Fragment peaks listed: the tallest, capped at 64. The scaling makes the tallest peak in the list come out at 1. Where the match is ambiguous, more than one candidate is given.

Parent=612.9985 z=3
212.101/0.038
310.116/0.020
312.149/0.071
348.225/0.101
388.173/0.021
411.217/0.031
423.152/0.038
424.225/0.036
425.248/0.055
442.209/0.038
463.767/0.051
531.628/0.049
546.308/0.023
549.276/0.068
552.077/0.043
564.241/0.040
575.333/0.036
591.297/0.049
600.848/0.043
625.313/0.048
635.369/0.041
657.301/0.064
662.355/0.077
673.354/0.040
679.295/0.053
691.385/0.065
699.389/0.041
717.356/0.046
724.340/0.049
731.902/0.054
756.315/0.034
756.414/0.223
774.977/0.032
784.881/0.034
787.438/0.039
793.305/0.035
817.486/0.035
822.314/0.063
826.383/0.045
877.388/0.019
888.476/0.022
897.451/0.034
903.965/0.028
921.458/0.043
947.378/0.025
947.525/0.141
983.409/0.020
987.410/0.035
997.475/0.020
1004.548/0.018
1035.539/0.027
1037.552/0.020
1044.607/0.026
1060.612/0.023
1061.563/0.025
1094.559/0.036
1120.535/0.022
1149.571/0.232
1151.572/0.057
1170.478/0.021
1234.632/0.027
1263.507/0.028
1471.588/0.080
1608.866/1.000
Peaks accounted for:
m/z 575.333: y5+
m/z 947.525: y8+
m/z 1060.612: y9+
m/z 699.389: y12++
m/z 756.414: y13++
m/z 1608.866: y14+
m/z 1149.571: b10+
m/z 212.101: PN internal
m/z 549.276: PNTVH internal
m/z 662.355: PNTVHL internal
Top hit: EVPNTVHLMQLDITVK
Match probability: 90%
Alternative assignments: none
Theoretical neutral mass: 1835.9815 Da
Precursor mass error: -4.3 ppm
Cleavages seen: 7 of 15
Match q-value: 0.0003
From protein: NADH dehydrogenase [ubiquinone] 1 alpha subcomplex subunit 6 (Ndufa6, Q9CQZ5)
Position in protein: 45-60
Order not fixed by the main ion series: E1-V2, T5-H7, M9-Q10, D12-K16

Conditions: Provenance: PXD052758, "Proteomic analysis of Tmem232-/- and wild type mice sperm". The sample material stems from Mus musculus. Proteins were cut into peptides with trypsin. MS instrument: timsTOF Pro. Multiply charged fragments may be listed at their singly charged m/z, since the data were charge-deconvoluted.